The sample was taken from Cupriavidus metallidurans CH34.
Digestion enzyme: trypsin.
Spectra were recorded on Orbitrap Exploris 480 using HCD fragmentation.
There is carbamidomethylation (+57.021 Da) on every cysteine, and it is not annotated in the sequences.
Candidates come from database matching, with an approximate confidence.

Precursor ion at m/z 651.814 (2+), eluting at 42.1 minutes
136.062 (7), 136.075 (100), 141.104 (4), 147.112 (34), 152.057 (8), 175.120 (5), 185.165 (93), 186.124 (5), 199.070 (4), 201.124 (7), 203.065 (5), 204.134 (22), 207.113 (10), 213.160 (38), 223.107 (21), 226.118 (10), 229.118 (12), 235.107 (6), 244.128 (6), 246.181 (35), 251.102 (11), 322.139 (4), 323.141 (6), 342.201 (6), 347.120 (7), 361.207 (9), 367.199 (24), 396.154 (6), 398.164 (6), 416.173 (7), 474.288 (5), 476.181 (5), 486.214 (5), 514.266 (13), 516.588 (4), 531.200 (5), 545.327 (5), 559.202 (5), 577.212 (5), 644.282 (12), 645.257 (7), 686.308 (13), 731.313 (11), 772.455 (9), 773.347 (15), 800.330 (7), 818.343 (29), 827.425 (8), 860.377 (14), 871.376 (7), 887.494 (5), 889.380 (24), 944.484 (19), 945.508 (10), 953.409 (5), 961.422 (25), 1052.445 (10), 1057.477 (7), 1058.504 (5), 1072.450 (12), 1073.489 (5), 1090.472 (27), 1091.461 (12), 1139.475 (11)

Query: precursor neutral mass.
Applying (m/z − 1.00728) × 2 yields 1301.613 Da.

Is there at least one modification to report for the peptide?
The answer is no.

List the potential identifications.
IVETSSGDFYGK
Probability correct: 99%
Close rivals: none

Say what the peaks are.
y1	147.112
y2	204.134
y3	367.199
y4	514.266
y6	686.308
y7	773.347
y8	860.377
y9	961.422
y10	1090.472
b2	213.160
b3	342.201
y2-H2O	186.124
y10-H2O	1072.450
a2	185.165
internal VE-CO	201.124
internal VE	229.118
internal SSGD	347.120
immonium Y	136.075